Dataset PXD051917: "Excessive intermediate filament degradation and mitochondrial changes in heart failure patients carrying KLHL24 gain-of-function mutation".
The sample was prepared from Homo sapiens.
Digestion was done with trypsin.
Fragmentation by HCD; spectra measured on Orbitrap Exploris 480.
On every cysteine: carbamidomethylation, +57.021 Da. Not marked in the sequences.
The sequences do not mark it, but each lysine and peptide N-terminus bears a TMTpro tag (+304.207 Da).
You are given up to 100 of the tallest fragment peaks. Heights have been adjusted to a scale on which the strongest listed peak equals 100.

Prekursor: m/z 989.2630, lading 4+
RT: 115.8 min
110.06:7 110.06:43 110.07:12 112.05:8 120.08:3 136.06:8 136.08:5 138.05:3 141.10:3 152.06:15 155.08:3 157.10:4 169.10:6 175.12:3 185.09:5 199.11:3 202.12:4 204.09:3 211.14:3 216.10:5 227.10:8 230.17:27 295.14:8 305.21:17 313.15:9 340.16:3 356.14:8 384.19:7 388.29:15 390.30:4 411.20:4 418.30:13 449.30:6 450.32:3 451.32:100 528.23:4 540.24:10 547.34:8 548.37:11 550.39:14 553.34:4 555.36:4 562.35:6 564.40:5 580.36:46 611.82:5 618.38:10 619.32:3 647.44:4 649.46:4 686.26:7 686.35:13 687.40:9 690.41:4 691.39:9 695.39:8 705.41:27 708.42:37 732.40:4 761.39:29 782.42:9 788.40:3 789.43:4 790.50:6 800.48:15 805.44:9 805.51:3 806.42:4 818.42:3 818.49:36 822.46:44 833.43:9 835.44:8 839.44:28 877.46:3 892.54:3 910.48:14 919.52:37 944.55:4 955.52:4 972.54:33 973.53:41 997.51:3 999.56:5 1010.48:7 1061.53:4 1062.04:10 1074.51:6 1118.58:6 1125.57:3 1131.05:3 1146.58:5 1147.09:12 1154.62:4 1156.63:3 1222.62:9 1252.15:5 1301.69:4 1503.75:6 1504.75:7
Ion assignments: y1 +K 451.32, y2 +E 580.36, y3 +D 695.39, y4 +S 782.42, y5 +G 839.44, y6 +A 910.48, y8 +SQ 1125.57, y9 +P 1222.62, y9^2 611.82, b1 +L 418.30, b2 +E 547.34, b3 +A 618.38, b4 +S 705.41, b5 +I 818.49, b11 1503.75, b17^2 1061.53, b19^2 +LG 1146.58, y2-H2O 562.35, b4-H2O 687.40, b5-H2O 800.48, a1 390.30, a5 790.50, int AGS 216.10, int PSQ-H2O 295.14, int PSQ 313.15, int PEE 356.14, int PSQA 384.19, int PAALHE 619.32, int PEESQD 686.26, H immonium 110.07, tag ion 305.21, b17^2 isotope 1062.04, b19^2 isotope 1147.09, b11 isotope 1504.75
Possible identities:
- LEASIPEESQDPAALHELGPLVMPSQAGSDEK (0.99)
Molecular formula: C159[13C]14H279N39[15N]4O59S | Precursor error: +0.1 ppm | Share of listed intensity explained: 44% | Bond coverage: 16 of 31 | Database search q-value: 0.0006 | Protein match: Protein phosphatase Slingshot homolog 1 (SSH1, Q8WYL5) | Protein positions: 851-882 | Measured neutral mass: 3953.023 Da